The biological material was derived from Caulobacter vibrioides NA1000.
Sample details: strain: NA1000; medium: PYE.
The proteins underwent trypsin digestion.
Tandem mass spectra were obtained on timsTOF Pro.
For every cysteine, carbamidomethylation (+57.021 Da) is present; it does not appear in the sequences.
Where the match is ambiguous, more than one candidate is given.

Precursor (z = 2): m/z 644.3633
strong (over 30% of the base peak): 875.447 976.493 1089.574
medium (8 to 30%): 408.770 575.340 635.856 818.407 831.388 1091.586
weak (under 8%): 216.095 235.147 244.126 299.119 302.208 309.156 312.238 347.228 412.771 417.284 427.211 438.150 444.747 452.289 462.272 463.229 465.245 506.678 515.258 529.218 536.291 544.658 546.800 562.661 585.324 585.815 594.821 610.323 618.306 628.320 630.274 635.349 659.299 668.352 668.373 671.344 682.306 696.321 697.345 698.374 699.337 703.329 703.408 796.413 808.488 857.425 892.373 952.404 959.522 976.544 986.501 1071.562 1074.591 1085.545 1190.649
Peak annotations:
* 976.493 = y9
* 875.447 = y8
* 1089.574 = y10
* 575.340 = y5
* 536.291 = y10-H2O++
* 585.815 = y11-H2O++
* 635.349 = prec-H2O++
* 594.821 = y11++
* 1071.562 = y10-H2O
* 585.324 = b6
* 347.228 = y3
* 452.289 = b5-H2O
Shortlist:
  VVLTGDQIDLSK [99%]
Chemical formula: C56H98N14O20
Calculated mass: 1286.7082 Da
Matched intensity: 46%
Protein: 3-polyprenyl-4-hydroxybenzoate decarboxylase (CCNA_00315, A0A0H3C3A6)
Taxon: Caulobacter vibrioides
Observed mass: 1286.712 Da
Peptide ends: one end was not made by the enzyme
Order not shown by the fragments: G5-D6, I8-D9, L10-K12